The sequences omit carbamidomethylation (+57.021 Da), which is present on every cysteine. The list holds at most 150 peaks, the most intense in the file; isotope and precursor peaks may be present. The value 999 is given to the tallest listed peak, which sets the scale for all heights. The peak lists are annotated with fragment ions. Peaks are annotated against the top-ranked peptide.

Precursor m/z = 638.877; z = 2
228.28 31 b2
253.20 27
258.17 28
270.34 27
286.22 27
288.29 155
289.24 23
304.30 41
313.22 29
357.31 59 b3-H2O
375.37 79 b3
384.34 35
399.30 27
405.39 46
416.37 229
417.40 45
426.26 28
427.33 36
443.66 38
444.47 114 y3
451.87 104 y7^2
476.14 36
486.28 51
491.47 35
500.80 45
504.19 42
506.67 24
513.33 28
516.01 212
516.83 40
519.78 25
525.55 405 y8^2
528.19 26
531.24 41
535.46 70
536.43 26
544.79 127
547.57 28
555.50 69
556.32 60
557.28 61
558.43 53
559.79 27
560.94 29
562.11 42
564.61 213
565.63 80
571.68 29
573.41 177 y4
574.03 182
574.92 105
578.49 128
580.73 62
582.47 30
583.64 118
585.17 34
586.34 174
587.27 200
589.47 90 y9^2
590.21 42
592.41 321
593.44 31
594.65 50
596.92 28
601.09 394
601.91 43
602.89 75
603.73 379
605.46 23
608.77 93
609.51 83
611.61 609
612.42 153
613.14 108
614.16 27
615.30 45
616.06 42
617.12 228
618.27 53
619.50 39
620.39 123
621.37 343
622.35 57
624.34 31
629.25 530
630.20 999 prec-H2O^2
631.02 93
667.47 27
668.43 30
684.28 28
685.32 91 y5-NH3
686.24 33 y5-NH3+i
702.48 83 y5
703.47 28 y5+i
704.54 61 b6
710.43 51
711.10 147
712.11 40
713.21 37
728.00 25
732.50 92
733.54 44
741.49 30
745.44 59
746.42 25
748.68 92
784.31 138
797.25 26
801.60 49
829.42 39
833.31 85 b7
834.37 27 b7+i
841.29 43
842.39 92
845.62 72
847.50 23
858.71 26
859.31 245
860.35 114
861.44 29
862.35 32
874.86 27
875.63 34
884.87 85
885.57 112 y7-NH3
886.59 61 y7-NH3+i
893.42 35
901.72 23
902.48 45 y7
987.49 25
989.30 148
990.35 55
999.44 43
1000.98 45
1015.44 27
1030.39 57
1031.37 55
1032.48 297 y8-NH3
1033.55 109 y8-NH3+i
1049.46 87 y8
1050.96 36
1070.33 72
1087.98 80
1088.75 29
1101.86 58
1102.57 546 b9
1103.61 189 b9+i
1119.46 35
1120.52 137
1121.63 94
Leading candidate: VKFTVEELRR
Confidence: high
Also possible: -
Mods: none
Molecular formula: C57H97N17O16
Bonds covered: 7 of 9
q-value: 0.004
Neutral mass: 1275.739 Da

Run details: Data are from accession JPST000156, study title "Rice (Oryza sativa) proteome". Sample species: Oryza sativa. Shotgun proteogenomics of undifferentiated cultured rice cells to build a proteome database that maps peptides to the rice genome and finds novel gene features. Tryptic digests were analysed unfractionated or after strong cation exchange or isoelectric focusing fractionation. Recorded for this sample: material: undifferentiated cultured cells; extract: tryptic digest; fraction: IEF fraction 5. The digestion used trypsin. For these measurements the instrument was LTQ Orbitrap. Fragments were measured at unit resolution, so match them within 0.5 m/z.